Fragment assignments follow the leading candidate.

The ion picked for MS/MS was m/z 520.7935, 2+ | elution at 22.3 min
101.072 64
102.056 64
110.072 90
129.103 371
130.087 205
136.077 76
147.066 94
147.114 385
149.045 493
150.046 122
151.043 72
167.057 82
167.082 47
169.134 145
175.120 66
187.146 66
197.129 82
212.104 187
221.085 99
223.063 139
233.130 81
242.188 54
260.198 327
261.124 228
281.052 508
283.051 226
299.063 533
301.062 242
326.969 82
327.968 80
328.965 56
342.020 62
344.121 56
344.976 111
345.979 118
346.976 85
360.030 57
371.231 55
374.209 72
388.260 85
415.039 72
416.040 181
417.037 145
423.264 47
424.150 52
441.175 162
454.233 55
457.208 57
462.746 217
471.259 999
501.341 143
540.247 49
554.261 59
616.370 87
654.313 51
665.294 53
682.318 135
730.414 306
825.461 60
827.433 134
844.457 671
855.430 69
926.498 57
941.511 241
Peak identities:
- imm(Q), 101.072
- y1-H2O, 129.103
- y1-NH3, 130.087
- y1, 147.114
- a2, 169.134
- b2, 197.129
- PN internal, 212.104
- y2-H2O, 242.188
- y2, 260.198
- NND internal, 344.121
- y3-NH3, 371.231
- y3, 388.260
- PNND internal, 441.175
- NNDL internal, 457.208
- y8-NH3++, 462.746
- y8++, 471.259
- y4, 501.341
- b5, 540.247
- PNNDL internal, 554.261
- y5, 616.370
- PNNDLQ internal, 682.318
- y6, 730.414
- y7-NH3, 827.433
- y7, 844.457
- y8, 941.511
Sequence: VPNNDLQLK, 0.99
Mods: none | Theoretical neutral mass: 1039.5662 Da | Precursor mass error: +6.0 ppm | Matched intensity: 52% | Protein match: Ribosome-recycling factor, mitochondrial (RRF1, P38771) | Neutral mass: 1039.572 Da

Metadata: The sample originates from Saccharomyces cerevisiae. Conditions of this sample: material: mitochondria; genotype: fmp40 deletion; method: Orbitrap Exploris 480, DDA positive mode. Digestion: trypsin. The data were collected using HCD fragmentation.